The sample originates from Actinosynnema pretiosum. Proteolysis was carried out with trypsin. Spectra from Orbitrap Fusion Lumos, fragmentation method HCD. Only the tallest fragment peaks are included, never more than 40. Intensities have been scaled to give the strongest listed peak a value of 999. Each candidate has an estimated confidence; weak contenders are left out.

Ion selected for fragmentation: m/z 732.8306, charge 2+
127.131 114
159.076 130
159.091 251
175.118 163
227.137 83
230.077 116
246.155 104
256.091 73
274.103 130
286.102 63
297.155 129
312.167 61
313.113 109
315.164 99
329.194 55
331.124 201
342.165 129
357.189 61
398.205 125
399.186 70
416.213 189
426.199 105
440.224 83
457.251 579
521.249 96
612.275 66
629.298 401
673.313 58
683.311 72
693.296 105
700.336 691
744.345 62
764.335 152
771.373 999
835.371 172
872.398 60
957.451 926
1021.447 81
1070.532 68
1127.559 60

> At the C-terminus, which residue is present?
Arginine (R).

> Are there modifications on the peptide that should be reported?
Yes, as follows: oxidation on M12.

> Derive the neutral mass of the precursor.
Using (m/z − 1.00728) × 2, the mass is 1463.647 Da.

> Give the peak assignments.
159.076 b2
159.091 imm(W)
175.118 y1
230.077 int. GDG
246.155 y2
256.091 b3-H2O
274.103 b3
313.113 b4-H2O
329.194 y3-CH4SO
331.124 b4
357.189 int. GLW
426.199 b5-H2O
457.251 y4-CH4SO
521.249 y4
612.275 b6-H2O
629.298 y6-CH4SO
683.311 b7-H2O
693.296 y6
700.336 y7-CH4SO
764.335 y7
771.373 y8-CH4SO
835.371 y8
957.451 y9-CH4SO
1021.447 y9
1070.532 y10-CH4SO
1127.559 y11-CH4SO

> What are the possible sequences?
TGDGLWAAGDQM[+15.9949]AR - 0.99

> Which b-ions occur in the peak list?
b2, b3 and b4.

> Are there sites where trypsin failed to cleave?
Count: 0.

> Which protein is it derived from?
Pyruvate dehydrogenase E1 component (aceE, A0AA45LD23), residues 631 to 644.